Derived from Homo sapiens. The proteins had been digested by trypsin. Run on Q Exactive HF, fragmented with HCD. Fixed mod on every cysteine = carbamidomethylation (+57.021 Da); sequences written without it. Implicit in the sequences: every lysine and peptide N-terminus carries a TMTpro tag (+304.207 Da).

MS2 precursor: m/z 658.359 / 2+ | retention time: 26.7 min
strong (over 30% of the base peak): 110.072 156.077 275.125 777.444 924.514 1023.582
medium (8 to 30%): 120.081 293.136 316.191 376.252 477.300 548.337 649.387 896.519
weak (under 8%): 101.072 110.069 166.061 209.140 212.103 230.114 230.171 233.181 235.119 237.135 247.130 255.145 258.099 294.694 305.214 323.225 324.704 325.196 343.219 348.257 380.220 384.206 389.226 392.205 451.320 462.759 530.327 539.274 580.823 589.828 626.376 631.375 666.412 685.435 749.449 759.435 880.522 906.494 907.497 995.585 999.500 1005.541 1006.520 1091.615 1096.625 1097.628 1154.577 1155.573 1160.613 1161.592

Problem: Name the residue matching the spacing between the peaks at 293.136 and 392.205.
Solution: The interval measures 99.069 and matches valine (V), residue mass 99.068.

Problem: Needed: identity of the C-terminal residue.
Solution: Histidine, symbol H.

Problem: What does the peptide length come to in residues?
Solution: Number of residues: 9.

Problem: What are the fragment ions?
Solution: imm(Q) at 101.072, imm(H) at 110.072, imm(F) at 120.081, y1 at 156.077, VH-CO internal at 209.140, TQ-H2O internal at 212.103, TQ internal at 230.114, VH internal at 237.135, y2-H2O at 275.125, y2 at 293.136, whole tag at 305.214, a1 at 348.257, b1 at 376.252, FVH internal at 384.206, y3 at 392.205, b2 at 477.300, b3-H2O at 530.327, y4 at 539.274, b3 at 548.337, b8++ at 580.823, b4-H2O at 631.375, b4 at 649.387, a5 at 749.449, b5-H2O at 759.435, b5 at 777.444, a6 at 896.519, b6-H2O at 906.494, b6-H2O M+1 at 907.497, b6 at 924.514, a7 at 995.585, b7 at 1023.582

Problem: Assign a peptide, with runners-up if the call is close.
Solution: ATATQFVHH (very strong, 99%)

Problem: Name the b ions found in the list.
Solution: b1, b2, b3, b4, b5, b6, b7 and b8.

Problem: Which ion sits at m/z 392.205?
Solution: The signal at m/z 392.205 is annotated y3: the last 3 residues (VHH), charge 1+.

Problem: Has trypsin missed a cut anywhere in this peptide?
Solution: There are none.

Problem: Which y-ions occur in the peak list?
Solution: y1, y2, y3 and y4.